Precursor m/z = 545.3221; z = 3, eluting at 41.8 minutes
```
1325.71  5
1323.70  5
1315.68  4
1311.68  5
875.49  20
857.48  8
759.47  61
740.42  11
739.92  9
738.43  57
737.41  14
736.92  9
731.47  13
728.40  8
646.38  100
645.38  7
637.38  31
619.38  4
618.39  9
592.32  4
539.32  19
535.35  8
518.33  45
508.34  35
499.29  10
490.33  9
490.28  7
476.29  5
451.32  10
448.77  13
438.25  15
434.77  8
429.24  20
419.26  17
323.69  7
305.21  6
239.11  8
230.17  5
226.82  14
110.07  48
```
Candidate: [TMTpro]-GGVQIHTEGK[TMTpro]
Confidence: 99%
Formula: C59[13C]14H122N16[15N]4O21 | Calculated monoisotopic mass: 1632.9444 Da | Mass error: +0.0 ppm | Bond coverage: 8 of 9 | Taxon: Bdellovibrio bacteriovorus
Peak assignments: 110.07 (imm. H); 239.11 (internal HT); 305.21 (cleaved tag); 419.26 (b2); 429.24 (y5-H2O 2+); 438.25 (y5 2+); 448.77 (b6 2+); 451.32 (y1); 490.28 (b7-H2O 2+); 490.33 (a3); 499.29 (b7 2+); 508.34 (y2); 518.33 (b3); 539.32 (precursor-H2O 3+); 592.32 (b9 2+); 618.39 (a4); 619.38 (y3-H2O); 637.38 (y3); 646.38 (b4); 731.47 (a5); 738.43 (y4); 759.47 (b5); 857.48 (y5-H2O); 875.49 (y5)

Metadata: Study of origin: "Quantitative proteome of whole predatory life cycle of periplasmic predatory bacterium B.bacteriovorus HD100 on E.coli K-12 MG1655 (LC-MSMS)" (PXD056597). In terms of species, the sample is from Bdellovibrio bacteriovorus HD100. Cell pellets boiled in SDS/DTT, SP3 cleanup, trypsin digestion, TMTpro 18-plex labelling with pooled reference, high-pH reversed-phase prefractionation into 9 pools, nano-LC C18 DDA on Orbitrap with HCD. Recorded for this sample: strain: HD100 and K-12 MG1655; material: cell pellet; genotype: wild type; medium: Ca/HEPES buffer. The proteins had been digested by trypsin. The experiment used Orbitrap Fusion Lumos as its mass spectrometer.